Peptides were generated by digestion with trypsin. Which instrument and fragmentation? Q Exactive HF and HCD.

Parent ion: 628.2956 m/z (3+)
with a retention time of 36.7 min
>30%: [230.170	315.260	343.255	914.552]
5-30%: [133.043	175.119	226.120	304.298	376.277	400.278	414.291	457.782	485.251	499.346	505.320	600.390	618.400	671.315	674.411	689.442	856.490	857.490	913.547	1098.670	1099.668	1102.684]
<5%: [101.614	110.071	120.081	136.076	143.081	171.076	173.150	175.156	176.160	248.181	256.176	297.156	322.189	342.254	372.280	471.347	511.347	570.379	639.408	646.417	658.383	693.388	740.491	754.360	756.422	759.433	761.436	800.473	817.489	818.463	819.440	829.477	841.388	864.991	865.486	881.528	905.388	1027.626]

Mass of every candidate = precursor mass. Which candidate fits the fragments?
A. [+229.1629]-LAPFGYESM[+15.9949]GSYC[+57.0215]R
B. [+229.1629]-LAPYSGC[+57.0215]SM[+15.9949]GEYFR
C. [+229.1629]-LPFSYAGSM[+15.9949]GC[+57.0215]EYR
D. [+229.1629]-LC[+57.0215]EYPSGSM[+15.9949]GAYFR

[+229.1629]-LAPYSGC[+57.0215]SM[+15.9949]GEYFR, labeled B. Matched b and y ions by option: 4 for A, 11 for B, 3 for C and 4 for D.

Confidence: near certain, 99%
Fragment matches: 120.081 (immonium F); 133.043 (immonium C(cam)); 136.076 (immonium Y); 175.119 (y1); 230.170 (cleaved tag); 315.260 (a1); 322.189 (y2); 343.255 (b1); 414.291 (b2); 485.251 (y3); 511.347 (b3); 646.417 (a4); 671.315 (y5); 674.411 (b4); 761.436 (b5); 818.463 (b6); 841.388 (y7-CH4SO); 905.388 (y7)